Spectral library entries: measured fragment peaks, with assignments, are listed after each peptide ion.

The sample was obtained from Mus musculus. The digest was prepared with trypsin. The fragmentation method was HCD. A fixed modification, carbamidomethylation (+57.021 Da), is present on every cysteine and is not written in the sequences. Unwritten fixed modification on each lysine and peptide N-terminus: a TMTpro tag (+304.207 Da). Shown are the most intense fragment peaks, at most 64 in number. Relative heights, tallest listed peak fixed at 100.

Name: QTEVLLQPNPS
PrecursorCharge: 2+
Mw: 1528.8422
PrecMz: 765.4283
ions:
  1327.75: 7  # b(9)
  1310.73: 2  # b(9)-NH3
  1299.76: 1  # a(9)
  1116.66: 74  # b(7)
  1115.66: 1
  1098.65: 2  # b(7)-H2O
  1088.66: 7  # a(7)
  1005.63: 19
  988.60: 64  # b(6)
  987.60: 1
  970.59: 1  # b(6)-H2O
  960.60: 4  # a(6)
  875.51: 86  # b(5)
  874.51: 2
  857.51: 1  # b(5)-H2O
  847.52: 5  # a(5)
  762.43: 74  # b(4)
  761.43: 2
  744.42: 1  # b(4)-H2O
  734.44: 7  # a(4)
  663.36: 37  # b(3)
  645.35: 2  # b(3)-H2O
  635.37: 3  # a(3)
  542.26: 2  # y(5)
  534.32: 6  # b(2)
  525.23: 1  # y(5)-NH3
  524.25: 5  # y(5)-H2O
  508.20: 2
  438.26: 5
  433.27: 12  # b(1)
  414.20: 28  # y(4)
  405.28: 1  # a(1)
  397.17: 4  # y(4)-NH3
  396.19: 2  # y(4)-H2O
  381.72: 7
  379.16: 2
  355.23: 1  # internal LLQ
  340.16: 2  # internal QPN
  332.18: 2
  323.18: 2
  323.13: 3
  322.15: 1
  317.15: 5  # y(3)
  305.21: 1  # cleaved tag
  300.12: 4  # y(3)-NH3
  299.13: 2  # y(3)-H2O
  283.09: 5
  264.13: 2
  242.15: 4  # internal LQ
  241.08: 1
  230.17: 1
  227.18: 2  # internal LL
  226.12: 1  # internal QP
  212.10: 54  # internal PN
  209.09: 2
  208.11: 2
  203.10: 100  # y(2)
  199.18: 2  # internal LL-CO
  195.08: 7
  185.09: 3  # y(2)-H2O
  184.11: 11  # internal PN-CO
  167.08: 9
  125.07: 2
  124.07: 3
Confidence in the match: 0.99

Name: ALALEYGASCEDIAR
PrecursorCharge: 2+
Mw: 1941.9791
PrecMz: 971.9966
ions:
  1816.88: 4
  1812.85: 4
  1787.87: 68
  1786.86: 57
  1782.85: 85
  1781.85: 37
  1769.85: 10
  1768.85: 6
  1765.83: 11
  1764.84: 4
  1714.82: 16
  1711.82: 7
  1639.78: 13
  1585.76: 19
  1584.76: 6  # b(12)
  1568.75: 45
  1567.75: 8  # y(14)
  1455.66: 40
  1454.66: 11  # y(13)
  1384.62: 34
  1383.62: 11  # y(12)
  1271.54: 27
  1270.54: 13  # y(11)
  1181.66: 4
  1142.50: 34
  1141.49: 22  # y(10)
  1094.62: 9  # b(8) isotope
  1093.62: 7  # b(8)
  1023.59: 6  # b(7) isotope
  1022.58: 5  # b(7)
  978.43: 19  # y(9)
  965.56: 11  # b(6)
  963.49: 9  # p-NH3(2+)
  944.45: 10
  901.41: 100
  900.41: 11
  873.42: 16
  850.37: 6  # y(7)
  830.38: 39
  829.37: 10
  802.50: 27  # b(5)
  802.38: 4
  763.34: 5  # y(6)
  699.33: 33
  698.33: 16
  673.46: 24  # b(4)
  584.31: 11
  583.31: 6
  560.37: 40  # b(3)
  489.34: 34  # b(2)
  474.27: 12  # y(4)
  468.28: 5
  461.34: 5  # a(2)
  405.11: 5  # internal CED
  376.25: 57  # b(1)
  359.24: 61  # y(3)
  348.26: 14  # a(1)
  305.21: 12  # cleaved tag
  246.16: 7  # y(2)
  233.18: 6
  232.18: 4
  230.17: 13
  229.13: 7  # y(2)-NH3
  175.12: 28  # y(1)
Confidence in the match: 0.99